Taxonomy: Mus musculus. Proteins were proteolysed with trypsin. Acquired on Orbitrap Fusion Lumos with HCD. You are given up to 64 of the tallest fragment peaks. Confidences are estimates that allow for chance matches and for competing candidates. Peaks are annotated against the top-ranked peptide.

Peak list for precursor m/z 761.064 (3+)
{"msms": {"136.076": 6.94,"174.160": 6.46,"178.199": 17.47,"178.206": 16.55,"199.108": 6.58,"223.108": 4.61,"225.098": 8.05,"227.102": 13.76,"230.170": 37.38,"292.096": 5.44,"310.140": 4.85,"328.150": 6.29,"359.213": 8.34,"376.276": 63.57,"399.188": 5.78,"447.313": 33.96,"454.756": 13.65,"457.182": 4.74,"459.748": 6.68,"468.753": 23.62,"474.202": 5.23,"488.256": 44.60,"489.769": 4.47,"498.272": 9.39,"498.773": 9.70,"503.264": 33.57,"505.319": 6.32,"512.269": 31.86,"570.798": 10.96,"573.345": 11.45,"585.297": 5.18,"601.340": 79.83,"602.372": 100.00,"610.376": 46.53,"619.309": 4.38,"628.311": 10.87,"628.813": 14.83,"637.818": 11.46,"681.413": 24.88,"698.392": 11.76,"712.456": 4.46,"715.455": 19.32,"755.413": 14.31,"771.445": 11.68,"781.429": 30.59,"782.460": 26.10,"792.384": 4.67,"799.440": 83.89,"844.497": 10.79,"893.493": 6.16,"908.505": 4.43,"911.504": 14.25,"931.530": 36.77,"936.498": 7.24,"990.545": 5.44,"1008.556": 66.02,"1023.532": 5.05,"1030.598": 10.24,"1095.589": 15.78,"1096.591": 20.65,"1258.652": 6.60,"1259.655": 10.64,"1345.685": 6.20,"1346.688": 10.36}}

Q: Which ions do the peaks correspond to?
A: [(376.28, "y1"), (447.31, "y2"), (610.38, "y3"), (681.41, "y4"), (782.46, "y5"), (911.50, "y6"), (1008.56, "y7"), (1095.59, "y8"), (1258.65, "y9"), (1345.69, "y10"), (359.21, "b1"), (488.26, "b2"), (601.34, "b3"), (698.39, "b4"), (799.44, "b5"), (936.50, "b6"), (468.75, "b6²⁺"), (1023.53, "b7"), (512.27, "b7²⁺"), (893.49, "y6-H2O"), (990.55, "y7-H2O"), (781.43, "b5-H2O"), (459.75, "b6-H2O²⁺"), (503.26, "b7-H2O²⁺"), (628.31, "b9-H2O²⁺"), (573.35, "a3"), (771.45, "a5"), (908.51, "a6"), (199.11, "internal-PT"), (225.10, "internal-HS"), (227.10, "internal-PE"), (310.14, "internal-PET-H2O"), (328.15, "internal-PET"), (399.19, "internal-PETA"), (136.08, "imm(Y)"), (230.17, "intact tag"), (628.81, "b9-H2O²⁺+i"), (1096.59, "y8+i")]

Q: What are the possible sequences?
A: [TMT6plex]-EEIPTHSYSPETAYAK[TMT6plex] - 99%

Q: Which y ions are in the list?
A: y1, y2, y3, y4, y5, y6, y7, y8, y9 and y10.

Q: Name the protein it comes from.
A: Transmembrane protein 135 (Tmem135, Q9CYV5), residues 190 to 205.

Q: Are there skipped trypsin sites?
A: Count: 0.